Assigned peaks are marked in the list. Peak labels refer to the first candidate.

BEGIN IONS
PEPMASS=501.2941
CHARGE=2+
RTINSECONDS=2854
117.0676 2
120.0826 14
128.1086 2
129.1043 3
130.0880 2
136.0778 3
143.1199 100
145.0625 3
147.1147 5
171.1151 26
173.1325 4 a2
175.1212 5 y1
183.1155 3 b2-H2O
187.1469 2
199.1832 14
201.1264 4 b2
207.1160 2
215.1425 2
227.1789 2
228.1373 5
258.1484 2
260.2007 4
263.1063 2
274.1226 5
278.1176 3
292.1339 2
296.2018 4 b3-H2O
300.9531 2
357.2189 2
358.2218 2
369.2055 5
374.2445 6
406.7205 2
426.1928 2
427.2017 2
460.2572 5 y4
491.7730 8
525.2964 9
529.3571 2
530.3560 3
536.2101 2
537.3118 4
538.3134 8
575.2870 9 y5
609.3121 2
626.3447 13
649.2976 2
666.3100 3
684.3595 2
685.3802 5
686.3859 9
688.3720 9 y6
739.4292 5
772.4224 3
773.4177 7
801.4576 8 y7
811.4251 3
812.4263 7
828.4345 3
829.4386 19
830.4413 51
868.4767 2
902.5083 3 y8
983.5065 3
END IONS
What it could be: {"VTLIDGLDR": "probable"}
Molecular formula: C43H76N12O15
Monoisotopic mass: 1000.5553 Da
Mass error: +18.3 ppm
Taxon: Carnobacterium maltaromaticum
Order not fixed by the main ion series: G6-D8
Probable co-eluting peptide: GLGSFYNLK, charge 2, m/z 499.78; its peaks: y1 147.1147, b2 171.1151, b3 228.1373, y2 260.2007, y3 374.2445, y4 537.3118, y7 828.4345

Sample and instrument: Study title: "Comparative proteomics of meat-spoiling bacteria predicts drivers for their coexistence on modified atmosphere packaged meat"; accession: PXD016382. Conditions of this sample: material: bacterial cells; medium: meat simulation medium; time: exponential growth phase. Protein cleavage by trypsin. How were the spectra acquired? On Q Exactive HF-X, using HCD.